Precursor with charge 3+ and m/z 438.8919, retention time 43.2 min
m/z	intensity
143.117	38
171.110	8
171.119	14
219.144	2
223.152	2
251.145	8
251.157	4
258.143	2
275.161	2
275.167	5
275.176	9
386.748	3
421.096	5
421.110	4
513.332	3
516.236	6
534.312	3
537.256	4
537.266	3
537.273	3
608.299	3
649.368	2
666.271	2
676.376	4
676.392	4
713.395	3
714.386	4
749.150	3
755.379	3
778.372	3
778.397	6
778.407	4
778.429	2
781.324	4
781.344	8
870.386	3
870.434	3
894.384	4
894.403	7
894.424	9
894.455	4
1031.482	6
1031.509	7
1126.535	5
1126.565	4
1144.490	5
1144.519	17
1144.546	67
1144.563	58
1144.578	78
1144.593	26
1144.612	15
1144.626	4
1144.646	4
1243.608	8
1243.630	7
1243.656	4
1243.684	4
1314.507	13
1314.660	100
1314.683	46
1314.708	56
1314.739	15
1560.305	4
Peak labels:
143.117,a2
171.110,b2
258.143,y2-NH3
275.167,y2
516.236,y8^2
537.266,y4
649.368,b6
778.407,b7
781.344,y6
894.424,y7
1031.482,y8
1126.565,y9-H2O
1144.563,y9
1243.630,y10
1314.660,p
Candidate: AVLHLDEFDQK
Match confidence: confident
Mods: none
Elemental formula: C59H91N15O19
Monoisotopic mass: 1313.6616 Da
Backbone bonds with an ion: 8 of 10
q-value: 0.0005
Precursor neutral mass: 1313.654 Da

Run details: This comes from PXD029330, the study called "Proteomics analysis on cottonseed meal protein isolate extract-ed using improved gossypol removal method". The sample derives from Gossypium hirsutum. Sample conditions: material: cottonseed meal protein isolate; treatment: gossypol removal (phosphoric acid in ethanol). Digestion enzyme: trypsin. Acquired on TripleTOF 6600.